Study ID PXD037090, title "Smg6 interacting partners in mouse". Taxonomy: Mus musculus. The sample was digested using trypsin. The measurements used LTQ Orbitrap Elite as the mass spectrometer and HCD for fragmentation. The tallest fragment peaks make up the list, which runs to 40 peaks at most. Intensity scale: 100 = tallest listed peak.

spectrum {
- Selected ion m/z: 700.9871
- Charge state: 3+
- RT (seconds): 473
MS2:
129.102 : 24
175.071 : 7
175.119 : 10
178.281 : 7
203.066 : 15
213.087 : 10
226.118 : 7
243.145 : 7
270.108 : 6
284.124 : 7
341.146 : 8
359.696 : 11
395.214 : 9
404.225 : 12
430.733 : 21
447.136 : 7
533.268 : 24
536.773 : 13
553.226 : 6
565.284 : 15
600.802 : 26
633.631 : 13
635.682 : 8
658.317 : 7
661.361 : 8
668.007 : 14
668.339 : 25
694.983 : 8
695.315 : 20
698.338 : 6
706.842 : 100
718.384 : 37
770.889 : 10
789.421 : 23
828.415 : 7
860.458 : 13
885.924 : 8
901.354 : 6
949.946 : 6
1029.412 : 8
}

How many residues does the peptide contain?
21 residues.

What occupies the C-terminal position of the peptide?
Arginine, i.e. R.

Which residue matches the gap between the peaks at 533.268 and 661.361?
For a gap of 128.093, the match is lysine (K), with residue mass 128.095.

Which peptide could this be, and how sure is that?
SDEDNKPDAGPDAAGKESAAR [0.99]

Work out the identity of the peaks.
a2 = 175.071 | y1 = 175.119 | b2 = 203.066 | internal PD = 213.087 | internal AGP = 226.118 | internal NK = 243.145 | internal GPD = 270.108 | internal PDA = 284.124 | internal PDAG = 341.146 | y7++ = 359.696 | y8++ = 395.214 | y4 = 404.225 | y9++ = 430.733 | b4 = 447.136 | y5 = 533.268 | y11++ = 536.773 | internal PDAGPD = 553.226 | y12++ = 565.284 | y13++ = 600.802 | y19+++ = 633.631 | y14++ = 658.317 | y6 = 661.361 | parent-H2O+++ = 694.983 | parent-NH3+++ = 695.315 | y15++ = 706.842 | y7 = 718.384 | y16++ = 770.889 | y8 = 789.421 | y9 = 860.458 | b8 = 901.354 | y19++ = 949.946 | b10 = 1029.412